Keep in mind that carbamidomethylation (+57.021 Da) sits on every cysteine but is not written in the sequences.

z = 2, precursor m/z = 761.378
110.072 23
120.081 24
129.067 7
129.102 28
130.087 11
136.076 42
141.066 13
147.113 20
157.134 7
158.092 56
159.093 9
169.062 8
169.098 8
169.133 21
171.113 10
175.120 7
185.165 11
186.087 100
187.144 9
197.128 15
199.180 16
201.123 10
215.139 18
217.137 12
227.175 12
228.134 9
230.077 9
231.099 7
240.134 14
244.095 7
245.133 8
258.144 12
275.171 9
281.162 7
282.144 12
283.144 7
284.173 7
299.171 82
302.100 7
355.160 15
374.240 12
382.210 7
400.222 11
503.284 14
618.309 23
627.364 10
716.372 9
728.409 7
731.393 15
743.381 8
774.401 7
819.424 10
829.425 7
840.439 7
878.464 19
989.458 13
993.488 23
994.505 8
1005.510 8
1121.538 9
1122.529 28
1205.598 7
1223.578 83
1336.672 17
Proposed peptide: NAITEDFLDEVQK
Assignment confidence: very high
Modifications: none | Share of listed intensity explained: 63% | Backbone bonds with an ion: 11 of 12 | From protein: Aminopeptidase (PSYICH_LOCUS8966, A0A9P0D0I1) | Location: 475-487 | Order not shown by the fragments: N1-A2
Fragment assignments:
110.072 23 ?
120.081 24 immonium F
129.067 7 ?
129.102 28 y1-H2O
130.087 11 y1-NH3
136.076 42 ?
141.066 13 ?
147.113 20 y1
157.134 7 ?
158.092 56 a2
159.093 9 ?
169.062 8 b2-NH3
169.098 8 ?
169.133 21 ?
171.113 10 ?
175.120 7 ?
185.165 11 ?
186.087 100 b2
187.144 9 int IT-CO
197.128 15 int IT-H2O
199.180 16 ?
201.123 10 ?
215.139 18 int IT
217.137 12 ?
227.175 12 ?
228.134 9 int VQ
230.077 9 ?
231.099 7 int TE
240.134 14 ?
244.095 7 ?
245.133 8 ?
258.144 12 y2-NH3
275.171 9 y2
281.162 7 b3-H2O
282.144 12 b3-NH3
283.144 7 ?
284.173 7 ?
299.171 82 b3
302.100 7 ?
355.160 15 ?
374.240 12 y3
382.210 7 b4-H2O
400.222 11 b4
503.284 14 y4
618.309 23 y5
627.364 10 ?
716.372 9 ?
728.409 7 ?
731.393 15 y6
743.381 8 ?
774.401 7 ?
819.424 10 ?
829.425 7 ?
840.439 7 ?
878.464 19 y7
989.458 13 ?
993.488 23 y8
994.505 8 ?
1005.510 8 ?
1121.538 9 ?
1122.529 28 y9
1205.598 7 ?
1223.578 83 y10
1336.672 17 y11

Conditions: The sample was taken from Psylliodes chrysocephalus. Conditions of this sample: material: whole body, adult females (pool of 4). Digest: trypsin. Fragmentation by HCD; spectra measured on Q Exactive.